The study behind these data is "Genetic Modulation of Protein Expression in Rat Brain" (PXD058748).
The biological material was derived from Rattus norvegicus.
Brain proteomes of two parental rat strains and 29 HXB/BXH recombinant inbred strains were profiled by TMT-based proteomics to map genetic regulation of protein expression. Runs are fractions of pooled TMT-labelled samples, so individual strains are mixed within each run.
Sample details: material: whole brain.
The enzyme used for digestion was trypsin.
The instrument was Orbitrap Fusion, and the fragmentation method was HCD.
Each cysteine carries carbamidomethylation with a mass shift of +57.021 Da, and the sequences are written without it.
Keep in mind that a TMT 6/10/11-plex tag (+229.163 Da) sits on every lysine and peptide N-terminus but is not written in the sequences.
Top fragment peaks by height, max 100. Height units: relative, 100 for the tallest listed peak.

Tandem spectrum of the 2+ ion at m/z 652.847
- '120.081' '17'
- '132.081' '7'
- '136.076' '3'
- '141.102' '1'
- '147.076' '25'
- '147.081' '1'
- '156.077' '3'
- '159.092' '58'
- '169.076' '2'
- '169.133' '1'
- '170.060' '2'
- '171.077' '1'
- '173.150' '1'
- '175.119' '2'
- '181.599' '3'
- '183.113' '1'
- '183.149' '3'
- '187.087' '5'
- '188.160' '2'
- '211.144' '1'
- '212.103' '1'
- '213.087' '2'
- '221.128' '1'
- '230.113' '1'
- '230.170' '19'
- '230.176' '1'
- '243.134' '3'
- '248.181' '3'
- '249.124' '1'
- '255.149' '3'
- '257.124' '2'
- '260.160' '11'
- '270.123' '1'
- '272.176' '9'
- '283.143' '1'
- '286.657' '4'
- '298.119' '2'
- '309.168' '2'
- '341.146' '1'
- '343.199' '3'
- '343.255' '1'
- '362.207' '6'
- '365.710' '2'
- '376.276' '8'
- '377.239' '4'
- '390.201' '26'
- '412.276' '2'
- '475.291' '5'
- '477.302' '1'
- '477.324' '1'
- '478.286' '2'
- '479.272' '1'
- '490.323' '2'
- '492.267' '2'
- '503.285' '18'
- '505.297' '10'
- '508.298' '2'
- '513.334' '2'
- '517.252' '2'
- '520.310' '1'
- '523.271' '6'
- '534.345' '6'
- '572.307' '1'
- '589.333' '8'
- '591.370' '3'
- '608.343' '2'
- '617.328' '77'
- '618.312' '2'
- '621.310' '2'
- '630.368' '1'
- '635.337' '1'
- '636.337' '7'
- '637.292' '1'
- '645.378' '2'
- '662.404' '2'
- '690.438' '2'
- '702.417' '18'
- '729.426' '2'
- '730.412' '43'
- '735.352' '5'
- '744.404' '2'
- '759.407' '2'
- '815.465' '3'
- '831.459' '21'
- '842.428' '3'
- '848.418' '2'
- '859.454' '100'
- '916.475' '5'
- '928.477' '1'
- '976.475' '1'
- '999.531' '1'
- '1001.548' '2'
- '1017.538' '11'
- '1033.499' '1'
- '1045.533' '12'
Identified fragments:
147.076 y1
260.160 y2
390.201 b1
503.285 b2
617.328 b3
730.412 b4
859.454 b5
1045.533 b6
243.134 y2-NH3
842.428 b5-NH3
362.207 a1
475.291 a2
589.333 a3
702.417 a4
831.459 a5
1017.538 a6
159.092 imm. W
230.170 tag ion
Assignment: CLNIEWIQ (prob. 99%)
Calculated mass: 1303.6797 Da
Backbone bonds with an ion: 7 of 7
Source protein: Prolyl endopeptidase (Prep, O70196)
Organism: Rattus norvegicus
Measured neutral mass: 1303.679 Da